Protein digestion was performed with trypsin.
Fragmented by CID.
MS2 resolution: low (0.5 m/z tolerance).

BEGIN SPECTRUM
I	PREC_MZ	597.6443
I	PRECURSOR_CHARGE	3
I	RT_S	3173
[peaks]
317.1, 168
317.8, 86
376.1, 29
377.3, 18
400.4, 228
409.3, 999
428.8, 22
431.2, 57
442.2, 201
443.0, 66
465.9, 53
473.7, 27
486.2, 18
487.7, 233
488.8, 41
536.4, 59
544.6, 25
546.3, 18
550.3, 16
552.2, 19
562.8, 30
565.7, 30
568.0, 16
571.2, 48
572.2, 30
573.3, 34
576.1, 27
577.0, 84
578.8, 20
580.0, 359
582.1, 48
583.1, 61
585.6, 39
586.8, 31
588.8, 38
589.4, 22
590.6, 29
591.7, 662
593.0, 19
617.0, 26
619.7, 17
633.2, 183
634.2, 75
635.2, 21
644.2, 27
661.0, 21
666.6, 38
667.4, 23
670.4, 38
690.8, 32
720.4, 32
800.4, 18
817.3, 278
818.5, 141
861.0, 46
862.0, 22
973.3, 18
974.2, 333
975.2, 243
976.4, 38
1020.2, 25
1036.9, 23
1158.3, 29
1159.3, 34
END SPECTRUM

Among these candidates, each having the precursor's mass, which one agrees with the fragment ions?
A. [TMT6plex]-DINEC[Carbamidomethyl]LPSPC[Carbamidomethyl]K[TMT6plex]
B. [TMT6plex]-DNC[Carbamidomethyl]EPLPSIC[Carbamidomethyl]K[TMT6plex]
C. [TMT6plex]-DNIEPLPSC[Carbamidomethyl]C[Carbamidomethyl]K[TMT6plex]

Candidate A, [TMT6plex]-DINEC[Carbamidomethyl]LPSPC[Carbamidomethyl]K[TMT6plex].

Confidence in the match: 0.99
Fragment ions:
317.1 → a1 or y3²⁺
376.1 → y1
400.4 → y5-H2O²⁺
409.3 → y5²⁺
431.2 → b5²⁺
465.9 → y6²⁺
487.7 → b6²⁺
580.0 → b8²⁺
591.7 → p-H2O³⁺
633.2 → y3
634.2 → y3 M+1
720.4 → y4
817.3 → y5
818.5 → y5 M+1
974.2 → b6
975.2 → b6 M+1
1158.3 → b8